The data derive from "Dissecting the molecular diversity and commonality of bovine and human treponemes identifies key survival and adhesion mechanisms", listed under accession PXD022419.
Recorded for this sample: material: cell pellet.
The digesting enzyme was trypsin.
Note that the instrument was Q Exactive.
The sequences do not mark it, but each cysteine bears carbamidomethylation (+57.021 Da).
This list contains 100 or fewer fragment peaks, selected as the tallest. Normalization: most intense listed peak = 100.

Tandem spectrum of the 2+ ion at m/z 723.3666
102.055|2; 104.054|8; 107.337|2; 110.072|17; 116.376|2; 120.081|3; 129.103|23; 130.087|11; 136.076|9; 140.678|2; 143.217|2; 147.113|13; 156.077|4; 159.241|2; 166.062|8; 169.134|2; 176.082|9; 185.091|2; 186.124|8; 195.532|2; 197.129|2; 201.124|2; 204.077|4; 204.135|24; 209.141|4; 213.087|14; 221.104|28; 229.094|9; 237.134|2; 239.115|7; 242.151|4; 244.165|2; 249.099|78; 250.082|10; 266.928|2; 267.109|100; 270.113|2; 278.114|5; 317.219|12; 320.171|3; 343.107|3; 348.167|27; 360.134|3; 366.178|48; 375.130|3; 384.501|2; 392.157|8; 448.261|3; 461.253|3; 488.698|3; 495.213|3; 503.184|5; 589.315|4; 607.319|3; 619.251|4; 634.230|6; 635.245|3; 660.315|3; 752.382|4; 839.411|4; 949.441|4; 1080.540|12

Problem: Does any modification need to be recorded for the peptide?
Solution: No modification to report.

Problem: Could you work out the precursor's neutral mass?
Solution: With 1.00728 as the proton mass, (m/z − 1.00728) × 2 = 1444.719 Da.

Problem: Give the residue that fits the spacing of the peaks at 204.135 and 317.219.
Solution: Gap 113.084: leucine or isoleucine (L/I), residue mass 113.084.

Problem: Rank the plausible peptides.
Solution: EHVLQYNNMLGK 0.99

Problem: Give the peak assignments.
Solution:
- a1, 102.06
- Imm-M, 104.05
- Imm-H, 110.07
- y1-H2O, 129.10
- y1-NH3, 130.09
- Imm-Y, 136.08
- y1, 147.11
- y2-H2O, 186.12
- y2, 204.14
- internal HV-CO, 209.14
- internal NN, 229.09
- internal HV, 237.13
- a2, 239.12
- internal LQ, 242.15
- b2-H2O, 249.10
- b2, 267.11
- internal YN, 278.11
- y3, 317.22
- b3-H2O, 348.17
- internal NNM, 360.13
- b3, 366.18
- internal YNN, 392.16
- y4, 448.26
- b4-H2O, 461.25
- b5-H2O, 589.32
- b5, 607.32
- b6-H2O, 752.38
- y7, 839.41
- y9, 1080.54

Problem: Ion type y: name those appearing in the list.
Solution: y1, y2, y3, y4, y7 and y9.

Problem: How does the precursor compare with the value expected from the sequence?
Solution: The calculated m/z comes out at 723.3639, for an error of +3.7 ppm.

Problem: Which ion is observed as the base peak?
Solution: m/z 267.109, ion b2, the first 2 residues (EH), charge 1+.